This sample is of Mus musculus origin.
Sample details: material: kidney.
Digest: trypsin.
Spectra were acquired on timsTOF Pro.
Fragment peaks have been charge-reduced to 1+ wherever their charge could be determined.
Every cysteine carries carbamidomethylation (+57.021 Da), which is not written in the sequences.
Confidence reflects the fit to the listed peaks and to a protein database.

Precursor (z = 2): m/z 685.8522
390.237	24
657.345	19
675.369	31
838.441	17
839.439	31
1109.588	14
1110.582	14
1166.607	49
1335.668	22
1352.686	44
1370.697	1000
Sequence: GFGGK(+86.04)YGIDKDK
Reliability: 0.35
Not ruled out: something else, probability 0.65
Observed mass: 1369.690 Da
Identified fragments: 390.237 -> y3, 675.369 -> y6, 838.441 -> y7, 1109.588 -> y9, 1166.607 -> y10, 657.345 -> y11 2+, 1370.697 -> precursor, 1110.582 -> y9 iso1